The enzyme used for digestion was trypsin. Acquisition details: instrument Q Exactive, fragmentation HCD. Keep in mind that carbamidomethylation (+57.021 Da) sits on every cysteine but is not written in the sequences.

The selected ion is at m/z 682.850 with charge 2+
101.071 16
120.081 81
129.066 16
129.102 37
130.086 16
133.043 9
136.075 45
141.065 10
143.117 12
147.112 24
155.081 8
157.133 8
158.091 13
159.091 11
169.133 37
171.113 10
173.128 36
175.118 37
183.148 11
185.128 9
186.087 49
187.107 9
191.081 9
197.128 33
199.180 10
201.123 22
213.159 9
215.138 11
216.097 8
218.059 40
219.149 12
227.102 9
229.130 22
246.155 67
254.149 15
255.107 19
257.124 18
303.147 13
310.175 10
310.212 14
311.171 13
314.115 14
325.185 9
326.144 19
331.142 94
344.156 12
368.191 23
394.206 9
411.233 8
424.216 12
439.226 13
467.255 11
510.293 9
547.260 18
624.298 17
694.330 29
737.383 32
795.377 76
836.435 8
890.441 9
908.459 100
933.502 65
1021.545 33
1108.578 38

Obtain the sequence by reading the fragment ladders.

The precursor ion (m/z 682.850, charge 2+) has a neutral mass of 1363.685 Da.

For the y series, read from the C-terminus and start from water plus a proton (19.018):
y1 175.118: +156.100 = R
y2 246.155: +71.037 = A
y4 547.260: +301.105 = possibly D + W
y5 694.330: +147.070 = F
y6 795.377: +101.047 = T
y7 908.459: +113.082 = L/I
y8 1021.545: +113.086 = L/I
y9 1108.578: +87.033 = S
Step from the last y ion to MH+: 256.11 = a gap consistent with Q + Q

For the b series, read from the N-terminus and start from a proton (1.007):
b 129.066: +128.059 = possibly Q, or A + G
b 186.087: +57.021 = G
b 257.124: +71.037 = A
b 344.156: +87.032 = S

Sequence with mass gaps: <gap 128.059>GASLLTF<gap 301.105>AR. L is written for L/I.

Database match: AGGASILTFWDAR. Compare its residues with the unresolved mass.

The gap of 128.059 is AG, calculated 128.059.
The gap of 301.105 is WD, calculated 301.106.
Its calculated mass is 1363.688 Da, and the precursor gives 1363.685.

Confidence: very strong
Assignments:
- y1, 175.12
- y2, 246.16
- y4, 547.26
- y5, 694.33
- y6, 795.38
- y7, 908.46
- y8, 1021.55
- y9, 1108.58
- b2, 129.07
- b3, 186.09
- b4, 257.12
- b5, 344.16
- y2-NH3, 229.13
- b5-H2O, 326.14
- b6-H2O, 439.23
- a2, 101.07
- a3, 158.09
- int. SI-CO, 173.13
- int. LT-H2O, 197.13
- int. SI, 201.12
- int. LT, 215.14
- int. GAS, 216.10
- imm F, 120.08
- imm W, 159.09